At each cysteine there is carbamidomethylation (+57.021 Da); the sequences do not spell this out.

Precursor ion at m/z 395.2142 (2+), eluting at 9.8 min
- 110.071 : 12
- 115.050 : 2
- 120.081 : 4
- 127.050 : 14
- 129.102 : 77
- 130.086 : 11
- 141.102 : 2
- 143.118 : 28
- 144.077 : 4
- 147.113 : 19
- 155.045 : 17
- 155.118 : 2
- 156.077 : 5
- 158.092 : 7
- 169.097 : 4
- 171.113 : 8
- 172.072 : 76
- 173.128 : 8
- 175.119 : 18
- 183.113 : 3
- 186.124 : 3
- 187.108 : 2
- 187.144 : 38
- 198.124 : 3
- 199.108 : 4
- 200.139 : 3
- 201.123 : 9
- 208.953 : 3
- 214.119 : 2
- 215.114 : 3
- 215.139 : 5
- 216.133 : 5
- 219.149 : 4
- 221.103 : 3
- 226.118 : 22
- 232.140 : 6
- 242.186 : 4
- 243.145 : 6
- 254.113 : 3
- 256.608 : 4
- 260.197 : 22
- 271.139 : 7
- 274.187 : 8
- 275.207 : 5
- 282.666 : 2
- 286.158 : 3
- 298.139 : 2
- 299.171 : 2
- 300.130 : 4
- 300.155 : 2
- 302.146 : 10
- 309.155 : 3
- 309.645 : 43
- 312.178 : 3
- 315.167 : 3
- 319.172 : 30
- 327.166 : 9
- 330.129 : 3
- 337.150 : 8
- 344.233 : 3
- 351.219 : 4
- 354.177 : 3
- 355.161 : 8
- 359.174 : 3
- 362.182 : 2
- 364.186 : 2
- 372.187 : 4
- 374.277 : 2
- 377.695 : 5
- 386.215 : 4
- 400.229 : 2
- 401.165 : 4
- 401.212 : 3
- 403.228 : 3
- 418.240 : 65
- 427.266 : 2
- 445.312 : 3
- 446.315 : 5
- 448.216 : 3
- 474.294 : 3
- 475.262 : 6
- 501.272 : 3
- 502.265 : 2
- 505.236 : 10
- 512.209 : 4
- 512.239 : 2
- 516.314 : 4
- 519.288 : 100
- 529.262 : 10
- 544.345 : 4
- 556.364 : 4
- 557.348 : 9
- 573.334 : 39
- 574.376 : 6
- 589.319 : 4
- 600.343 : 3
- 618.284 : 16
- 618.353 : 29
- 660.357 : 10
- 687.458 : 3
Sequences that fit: {"GNVTVSGR": "99%"}
Modified residues: none | Elemental formula: C31H56N12O12 | Calculated monoisotopic mass: 788.4141 Da | Backbone bonds with an ion: 6 of 7 | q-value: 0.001 | Protein match: Argininosuccinate synthase (A0A0F7SMM1) | Protein's organism: Phaffia rhodozyma | Residues whose order the peaks leave open: G1-N2
Labelled peaks: 144.08: a2, 155.05: b2-NH3, 158.09: y1-NH3, 169.10: int VS-H2O, 172.07: b2, 173.13: int VT-CO, 175.12: y1, 183.11: int VT-H2O, 186.12: int NV-CO, 187.11: int VS, 201.12: int VT, 214.12: int NV, 215.11: y2-NH3, 232.14: y2, 243.15: a3, 254.11: b3-NH3, 271.14: b3, 302.15: y3-NH3, 319.17: y3, 354.18: b4-H2O, 355.16: b4-NH3, 372.19: b4, 400.23: y4-H2O, 401.21: y4-NH3, 418.24: y4, 501.27: y5-H2O, 502.27: y5-NH3, 519.29: y5, 600.34: y6-H2O, 618.35: y6
Probable second peptide in the scan: KADVDLK (2+), giving 147.11: y1, 200.14: b2, 260.20: y2, 315.17: b3, 474.29: y4, 529.26: b5, 589.32: y5, 660.36: y6

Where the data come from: The sample derives from Phaffia rhodozyma. Sample conditions: strain: CBS 6938; genotype: wild type; material: cells; time: 12 h culture; extract: K-ε-GG ubiquitin remnant peptide enrichment. The peptides result from digestion with trypsin. Fragmentation by HCD; spectra measured on Q Exactive HF-X.